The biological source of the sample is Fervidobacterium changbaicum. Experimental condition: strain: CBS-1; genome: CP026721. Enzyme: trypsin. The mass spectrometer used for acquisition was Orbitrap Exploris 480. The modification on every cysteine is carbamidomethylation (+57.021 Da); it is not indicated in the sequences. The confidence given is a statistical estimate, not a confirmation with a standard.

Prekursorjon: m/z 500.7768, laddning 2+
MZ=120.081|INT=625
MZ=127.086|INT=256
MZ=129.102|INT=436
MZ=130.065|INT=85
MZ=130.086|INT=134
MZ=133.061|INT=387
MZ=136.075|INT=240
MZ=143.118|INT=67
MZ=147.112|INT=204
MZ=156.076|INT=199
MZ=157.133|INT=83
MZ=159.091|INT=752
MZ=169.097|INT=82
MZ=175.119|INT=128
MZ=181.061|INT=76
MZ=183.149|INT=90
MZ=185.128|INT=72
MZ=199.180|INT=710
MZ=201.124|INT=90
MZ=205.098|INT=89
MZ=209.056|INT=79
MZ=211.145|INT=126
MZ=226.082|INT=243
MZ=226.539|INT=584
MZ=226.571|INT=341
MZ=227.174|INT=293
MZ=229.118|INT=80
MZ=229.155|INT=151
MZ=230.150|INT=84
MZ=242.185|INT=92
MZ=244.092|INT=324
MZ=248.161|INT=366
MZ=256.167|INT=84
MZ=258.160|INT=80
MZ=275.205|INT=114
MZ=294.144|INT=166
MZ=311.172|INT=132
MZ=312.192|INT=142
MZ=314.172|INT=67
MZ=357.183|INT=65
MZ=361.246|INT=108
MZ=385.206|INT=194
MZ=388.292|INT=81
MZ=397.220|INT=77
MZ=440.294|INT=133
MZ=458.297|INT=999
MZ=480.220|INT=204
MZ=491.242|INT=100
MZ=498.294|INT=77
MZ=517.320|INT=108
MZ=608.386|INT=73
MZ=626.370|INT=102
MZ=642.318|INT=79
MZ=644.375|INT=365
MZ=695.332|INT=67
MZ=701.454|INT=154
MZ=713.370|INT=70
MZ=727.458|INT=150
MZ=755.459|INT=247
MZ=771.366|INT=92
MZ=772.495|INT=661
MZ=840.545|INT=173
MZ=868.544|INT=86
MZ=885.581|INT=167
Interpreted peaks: y1 147.112, y2 248.161, y3 361.246, y4 458.297, y5 644.375, b2 244.092, y1-H2O 129.102, y1-NH3 130.086, y2-H2O 230.150, y5-H2O 626.370, b2-H2O 226.082, int(PLT) 312.192, int(IWP) 397.220, imm W 159.091
Possible identities:
#1 ENIWPLTK [0.99]
Calculated mass: 999.5389 Da; Precursor error: +0.1 ppm; Matched intensity: 33%; Cleavages seen: 6 of 7; Source protein: FprA family A-type flavoprotein (CBS1_09745, A0ABX5QU41); Termini: one end was not made by the enzyme; Order not shown by the fragments: E1-N2